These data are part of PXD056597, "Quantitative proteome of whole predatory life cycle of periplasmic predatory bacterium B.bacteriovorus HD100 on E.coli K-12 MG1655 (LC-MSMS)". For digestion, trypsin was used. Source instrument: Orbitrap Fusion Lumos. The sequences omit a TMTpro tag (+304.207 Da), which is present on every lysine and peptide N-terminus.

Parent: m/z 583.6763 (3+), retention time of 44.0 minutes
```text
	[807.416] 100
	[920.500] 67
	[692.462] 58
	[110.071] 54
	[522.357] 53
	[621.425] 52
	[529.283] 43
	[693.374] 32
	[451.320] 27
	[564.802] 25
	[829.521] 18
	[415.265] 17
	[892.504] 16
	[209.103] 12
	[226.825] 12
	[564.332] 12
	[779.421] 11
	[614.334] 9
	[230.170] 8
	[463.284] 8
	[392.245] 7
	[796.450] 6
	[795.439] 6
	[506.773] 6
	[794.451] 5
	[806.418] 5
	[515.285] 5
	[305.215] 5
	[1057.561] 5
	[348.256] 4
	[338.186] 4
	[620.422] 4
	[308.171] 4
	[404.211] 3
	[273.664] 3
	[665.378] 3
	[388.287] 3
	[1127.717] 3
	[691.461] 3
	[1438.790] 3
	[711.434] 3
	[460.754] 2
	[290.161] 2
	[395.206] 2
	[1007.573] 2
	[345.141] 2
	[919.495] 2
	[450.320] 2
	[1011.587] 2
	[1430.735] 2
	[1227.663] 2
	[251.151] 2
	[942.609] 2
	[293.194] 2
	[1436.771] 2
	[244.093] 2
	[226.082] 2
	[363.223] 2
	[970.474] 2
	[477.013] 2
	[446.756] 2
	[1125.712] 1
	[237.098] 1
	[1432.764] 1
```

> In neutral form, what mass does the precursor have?
In daltons, 1748.007, from (m/z − 1.00728) × 3.

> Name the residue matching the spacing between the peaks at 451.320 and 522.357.
Measured gap 71.037 versus residue mass 71.037: a match to alanine (A).

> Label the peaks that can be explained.
  451.320 y1
  522.357 y2
  621.425 y3
  692.462 y4
  829.521 y5
  415.265 y5++
  942.609 y6
  392.245 b1
  463.284 b2
  564.332 b3
  693.374 b4
  807.416 b5
  920.500 b6
  1057.561 b7
  529.283 b7++
  564.802 b8++
  1227.663 b9
  614.334 b9++
  665.378 a4
  779.421 a5
  892.504 a6
  209.103 int. HA
  226.082 int. EN-H2O
  244.093 int. EN
  251.151 int. IH
  308.171 int. HAV
  345.141 int. TEN
  110.071 immonium H
  305.215 intact tag

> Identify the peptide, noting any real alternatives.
{"SATENIHAVAK": "very high"}

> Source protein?
Fructose-1,6-bisphosphatase (glpX, Q6MLT6), residues 140 to 150.

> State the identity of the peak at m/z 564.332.
That's b3 at m/z 564.332, in other words the first 3 residues (SAT), charge 1+.